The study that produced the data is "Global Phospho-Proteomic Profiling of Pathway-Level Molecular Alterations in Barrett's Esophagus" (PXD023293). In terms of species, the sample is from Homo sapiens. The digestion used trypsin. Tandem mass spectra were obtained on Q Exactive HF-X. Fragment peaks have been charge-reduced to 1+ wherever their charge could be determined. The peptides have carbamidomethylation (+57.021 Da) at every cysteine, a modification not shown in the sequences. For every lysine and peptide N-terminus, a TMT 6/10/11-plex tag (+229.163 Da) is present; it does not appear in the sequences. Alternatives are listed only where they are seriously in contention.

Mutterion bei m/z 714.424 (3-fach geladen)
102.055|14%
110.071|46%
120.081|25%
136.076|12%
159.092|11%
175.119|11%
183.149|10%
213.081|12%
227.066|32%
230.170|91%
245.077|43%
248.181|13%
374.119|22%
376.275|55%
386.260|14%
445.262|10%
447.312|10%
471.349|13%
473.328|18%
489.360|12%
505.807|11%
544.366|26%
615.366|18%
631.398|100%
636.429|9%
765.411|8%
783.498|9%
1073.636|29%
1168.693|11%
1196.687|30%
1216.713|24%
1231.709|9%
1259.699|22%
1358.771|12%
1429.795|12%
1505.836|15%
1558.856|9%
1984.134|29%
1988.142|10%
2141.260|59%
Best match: SGGKLGDGEVFFLK, fairly confident
Mods: only the fixed ones; Intensity explained: 40%; Order taken from the database: S1-D7, G8-E9
Fragment matches: 102.06 [immonium E], 120.08 [immonium F], 230.17 [tag ion], 376.28 [y1], 471.35 [y2-H2O], 489.36 [y2], 636.43 [y3], 783.50 [y4], 1073.64 [b7], 1231.71 [a9], 1259.70 [b9], 1358.77 [b10], 1505.84 [b11], 2141.26 [prec]